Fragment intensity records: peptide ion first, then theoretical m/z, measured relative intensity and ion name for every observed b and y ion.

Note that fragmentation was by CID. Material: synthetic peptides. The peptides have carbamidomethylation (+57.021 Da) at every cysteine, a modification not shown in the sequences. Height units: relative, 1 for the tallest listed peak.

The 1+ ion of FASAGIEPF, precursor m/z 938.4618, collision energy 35
263.139 (0.01) (y2)
392.182 (0.05) (y3)
434.203 (0.01) (b5)
547.287 (0.11) (b6)
562.287 (0.02) (y5)
633.324 (0.10) (y6)
676.330 (1.00) (b7)
720.356 (0.12) (y7)
773.383 (0.08) (b8)
791.393 (0.03) (y8)

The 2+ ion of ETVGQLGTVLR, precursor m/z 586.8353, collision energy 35
175.119 (0.03) (y1)
231.098 (0.02) (b2)
288.203 (0.17) (y2)
330.166 (0.02) (b3)
387.271 (0.18) (y3)
422.256 (0.03) (y8^2+)
471.790 (0.24) (y9^2+)
488.319 (0.17) (y4)
515.246 (0.05) (b5)
522.314 (0.02) (y10^2+)
545.341 (1.00) (y5)
628.330 (0.11) (b6)
658.425 (0.68) (y6)
685.352 (0.02) (b7)
786.483 (0.11) (y7)
843.505 (0.37) (y8)
885.468 (0.02) (b9)
942.573 (0.11) (y9)
998.552 (0.02) (b10)

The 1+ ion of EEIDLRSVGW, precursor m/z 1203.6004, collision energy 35
604.320 (0.02) (y5)
717.404 (1.00) (y6)
756.389 (0.04) (b6)
832.431 (0.02) (y7)
843.421 (0.01) (b7)
942.489 (0.02) (b8)
945.515 (0.12) (y8)
999.511 (0.07) (b9)
1074.558 (0.09) (y9)

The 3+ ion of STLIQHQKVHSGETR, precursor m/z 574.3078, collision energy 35
189.087 (0.04) (b2)
276.167 (0.55) (y2)
302.171 (0.11) (b3)
340.690 (0.04) (b6^2+)
343.664 (0.11) (y6^2+)
393.199 (0.11) (y7^2+)
404.719 (0.02) (b7^2+)
415.255 (0.06) (b4)
457.246 (0.09) (y8^2+)
462.231 (0.13) (y4)
468.767 (0.11) (b8^2+)
518.301 (0.15) (b9^2+)
521.275 (0.17) (y9^2+)
543.314 (0.11) (b5)
549.263 (0.49) (y5)
586.830 (0.21) (b10^2+)
589.805 (0.47) (y10^2+)
630.346 (0.11) (b11^2+)
653.834 (0.36) (y11^2+)
658.857 (0.02) (b12^2+)
680.373 (0.15) (b6)
686.322 (0.28) (y6)
710.376 (0.60) (y12^2+)
723.378 (1.00) (b13^2+)
766.918 (0.60) (y13^2+)
773.902 (0.04) (b14^2+)
785.390 (0.13) (y7)
808.431 (0.06) (b7)
913.485 (0.02) (y8)
936.526 (0.04) (b8)
1035.595 (0.06) (b9)
1041.544 (0.06) (y9)

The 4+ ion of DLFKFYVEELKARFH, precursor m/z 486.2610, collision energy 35
229.118 (0.03) (b2)
376.877 (0.02) (y9^3+)
386.235 (0.03) (y6^2+)
431.231 (0.01) (y10^3+)
450.756 (0.03) (y7^2+)
457.245 (0.03) (b7^2+)
459.246 (0.02) (y3)
515.277 (0.10) (y8^2+)
522.952 (0.04) (y12^3+)
564.812 (0.05) (y9^2+)
571.975 (1.00) (y13^3+)
609.670 (0.02) (y14^3+)
646.343 (0.03) (y10^2+)
651.350 (0.01) (b5)
719.878 (0.08) (y11^2+)
814.413 (0.02) (b6)

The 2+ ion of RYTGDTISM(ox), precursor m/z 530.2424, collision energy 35
166.053 (0.13) (y1)
253.085 (0.64) (y2)
320.172 (0.03) (b2)
347.661 (0.01) (b6^2+)
366.169 (0.06) (y3)
404.203 (0.02) (b7^2+)
421.219 (0.03) (b3)
447.719 (0.11) (b8^2+)
467.217 (0.07) (y4)
478.241 (0.01) (b4)
593.268 (0.07) (b5)
639.265 (0.03) (y6)
694.315 (0.10) (b6)
740.313 (0.03) (y7)
807.400 (1.00) (b7)
894.432 (0.35) (b8)

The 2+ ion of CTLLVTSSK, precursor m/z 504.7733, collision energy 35
234.145 (0.17) (y2)
262.086 (0.32) (b2)
317.692 (0.01) (y6^2+)
321.177 (0.14) (y3)
374.234 (0.02) (y7^2+)
375.170 (0.31) (b3)
422.225 (0.54) (y4)
424.758 (0.02) (y8^2+)
488.254 (0.24) (b4)
521.293 (0.62) (y5)
587.322 (0.13) (b5)
634.377 (0.66) (y6)
688.370 (0.04) (b6)
747.461 (1.00) (y7)
775.402 (0.01) (b7)
848.509 (0.06) (y8)
862.434 (0.02) (b8)

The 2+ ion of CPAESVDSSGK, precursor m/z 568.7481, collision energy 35
204.134 (0.03) (y2)
258.091 (0.10) (b2)
291.166 (0.07) (y3)
329.128 (0.31) (b3)
378.198 (0.45) (y4)
440.206 (0.07) (y9^2+)
458.170 (0.31) (b4)
488.733 (0.31) (y10^2+)
493.225 (0.38) (y5)
545.202 (0.10) (b5)
592.294 (0.24) (y6)
644.271 (0.03) (b6)
679.326 (1.00) (y7)
759.298 (0.31) (b7)
808.368 (0.48) (y8)
879.405 (0.66) (y9)
976.458 (0.10) (y10)
990.383 (0.03) (b10)

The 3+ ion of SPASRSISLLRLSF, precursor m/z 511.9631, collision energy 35
166.086 (0.02) (y1)
185.092 (0.06) (b2)
253.118 (0.04) (y2)
293.651 (0.02) (b6^2+)
350.193 (0.12) (b7^2+)
374.739 (0.04) (y6^2+)
393.709 (0.08) (b8^2+)
418.255 (0.08) (y7^2+)
450.251 (0.14) (b9^2+)
474.797 (0.04) (y8^2+)
499.262 (0.06) (b5)
522.303 (0.08) (y4)
584.844 (0.08) (b11^2+)
586.294 (0.06) (b6)
596.364 (0.04) (y10^2+)
635.388 (0.30) (y5)
639.880 (0.24) (y11^2+)
641.385 (0.18) (b12^2+)
675.399 (1.00) (y12^2+)
684.902 (0.26) (b13^2+)
699.378 (0.08) (b7)
723.925 (0.06) (y13^2+)
748.472 (0.10) (y6)
786.410 (0.04) (b8)
835.504 (0.22) (y7)

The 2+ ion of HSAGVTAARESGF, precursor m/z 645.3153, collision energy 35
225.098 (0.32) (b2)
296.135 (0.05) (b3)
310.140 (0.02) (y3)
353.157 (0.07) (b4)
369.182 (0.02) (y7^2+)
426.228 (0.04) (b9^2+)
439.182 (0.04) (y4)
452.225 (0.31) (b5)
469.241 (0.02) (y9^2+)
490.749 (0.10) (b10^2+)
497.751 (0.07) (y10^2+)
534.265 (0.23) (b11^2+)
553.273 (0.13) (b6)
562.776 (0.25) (b12^2+)
576.786 (0.03) (y12^2+)
595.283 (0.09) (y5)
624.310 (0.06) (b7)
666.321 (0.17) (y6)
695.347 (0.05) (b8)
737.358 (0.18) (y7)
838.405 (0.79) (y8)
851.448 (0.04) (b9)
937.474 (0.10) (y9)
980.491 (0.01) (b10)
994.495 (0.48) (y10)
1065.532 (1.00) (y11)
1067.523 (0.05) (b11)
1152.564 (0.45) (y12)

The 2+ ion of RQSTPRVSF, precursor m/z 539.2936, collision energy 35
166.086 (0.06) (y1)
237.127 (0.08) (b4^2+)
253.118 (0.17) (y2)
285.167 (0.03) (b2)
363.704 (0.56) (b6^2+)
372.199 (0.06) (b3)
413.238 (0.17) (b7^2+)
456.754 (1.00) (b8^2+)
461.243 (0.03) (y8^2+)
473.247 (0.25) (b4)
508.288 (0.06) (y4)
605.341 (0.14) (y5)
706.388 (0.06) (y6)
793.420 (0.19) (y7)
921.479 (0.25) (y8)

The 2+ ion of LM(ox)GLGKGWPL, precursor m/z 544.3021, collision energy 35
229.155 (0.71) (y2)
261.127 (0.10) (b2)
318.148 (0.06) (b3)
385.732 (0.02) (y7^2+)
414.242 (0.02) (y8^2+)
415.234 (0.05) (y3)
430.228 (0.03) (b8^2+)
431.232 (0.10) (b4)
472.255 (0.04) (y4)
478.755 (0.23) (b9^2+)
487.760 (0.15) (y9^2+)
488.254 (0.06) (b5)
600.350 (0.04) (y5)
616.349 (0.04) (b6)
657.372 (0.21) (y6)
673.370 (0.08) (b7)
770.456 (0.03) (y7)
827.477 (0.53) (y8)
859.449 (1.00) (b8)
956.502 (0.01) (b9)
974.513 (0.03) (y9)